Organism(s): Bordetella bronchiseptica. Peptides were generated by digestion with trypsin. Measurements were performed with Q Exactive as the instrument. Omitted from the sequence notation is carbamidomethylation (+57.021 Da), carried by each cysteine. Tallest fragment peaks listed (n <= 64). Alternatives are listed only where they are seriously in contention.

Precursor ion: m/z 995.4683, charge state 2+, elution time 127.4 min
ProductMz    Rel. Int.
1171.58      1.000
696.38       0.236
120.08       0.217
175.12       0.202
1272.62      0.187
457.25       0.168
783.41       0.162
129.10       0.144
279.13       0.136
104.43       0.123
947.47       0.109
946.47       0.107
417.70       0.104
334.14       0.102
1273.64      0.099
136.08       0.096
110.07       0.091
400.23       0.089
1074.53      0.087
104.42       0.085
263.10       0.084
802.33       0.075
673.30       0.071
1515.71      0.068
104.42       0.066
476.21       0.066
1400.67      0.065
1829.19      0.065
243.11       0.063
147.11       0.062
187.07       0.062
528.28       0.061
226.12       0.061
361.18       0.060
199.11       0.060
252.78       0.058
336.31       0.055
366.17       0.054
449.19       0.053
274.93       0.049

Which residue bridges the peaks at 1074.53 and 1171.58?
Difference 97.05, in line with proline (P) (residue mass 97.05).

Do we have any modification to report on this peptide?
No modifications to list.

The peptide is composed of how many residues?
Length: 21 residues.

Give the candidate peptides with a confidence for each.
AAFDANQTPGAYSPAAGPAGR (90%)

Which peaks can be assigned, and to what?
immonium F	120.08
immonium Y	136.08
y1	175.12
int. DA	187.07
int. TP	199.11
int. PGA	226.12
int. NQ	243.11
int. FD	263.10
int. AFD	334.14
y4	400.23
y5	457.25
b5	476.21
y6	528.28
y8	696.38
y9	783.41
b8-NH3	802.33
y10	946.47
y10 13C	947.47
y12	1074.53
y13	1171.58
y14	1272.62
y15	1400.67
b16-H2O	1515.71

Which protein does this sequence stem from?
Aminopeptidase N (pepN, A0ABR4REB6), residues 686 to 706.

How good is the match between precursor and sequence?
Theoretical m/z = 995.4743, thus error = -6.0 ppm.

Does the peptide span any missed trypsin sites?
Missed sites: 0.

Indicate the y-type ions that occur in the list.
y1, y4, y5, y6, y8, y9, y10, y12, y13, y14 and y15.